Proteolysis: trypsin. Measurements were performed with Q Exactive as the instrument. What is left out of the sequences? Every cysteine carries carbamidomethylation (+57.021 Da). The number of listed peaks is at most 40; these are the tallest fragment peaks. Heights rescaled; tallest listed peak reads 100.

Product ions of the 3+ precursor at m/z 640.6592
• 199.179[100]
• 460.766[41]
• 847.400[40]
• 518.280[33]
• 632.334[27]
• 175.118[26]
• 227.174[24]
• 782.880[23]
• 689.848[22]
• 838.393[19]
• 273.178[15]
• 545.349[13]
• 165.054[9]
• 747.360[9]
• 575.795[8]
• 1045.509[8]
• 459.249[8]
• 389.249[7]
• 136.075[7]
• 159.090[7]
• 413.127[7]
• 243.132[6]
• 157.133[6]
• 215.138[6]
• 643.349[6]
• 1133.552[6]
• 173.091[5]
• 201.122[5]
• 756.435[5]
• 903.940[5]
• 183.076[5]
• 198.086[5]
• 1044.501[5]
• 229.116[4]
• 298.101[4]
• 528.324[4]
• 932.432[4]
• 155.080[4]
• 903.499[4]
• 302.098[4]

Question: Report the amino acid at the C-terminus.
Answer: R = arginine.

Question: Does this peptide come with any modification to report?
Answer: Modifications to report: none.

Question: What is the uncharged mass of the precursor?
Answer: 1918.956 Da, which is the difference m/z − 1.00728 multiplied by 3.

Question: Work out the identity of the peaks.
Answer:
- 175.118: y1
- 389.249: y3
- 545.349: y4
- 273.178: y4++
- 460.766: y7++
- 518.280: y8++
- 575.795: y9++
- 632.334: y10++
- 689.848: y11++
- 747.360: y12++
- 782.880: y13++
- 847.400: y14++
- 903.940: y15++
- 227.174: b2
- 528.324: y4-NH3
- 643.349: y5-NH3
- 756.435: y6-NH3
- 903.499: y7-NH3
- 1133.552: y9-NH3
- 838.393: y14-H2O++
- 199.179: a2
- 201.122: DL-CO internal
- 215.138: LT internal
- 229.116: DL internal
- 243.132: IE internal
- 302.098: ADD internal

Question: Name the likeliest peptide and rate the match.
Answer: LIEADDLDDFLDRLTR, almost certain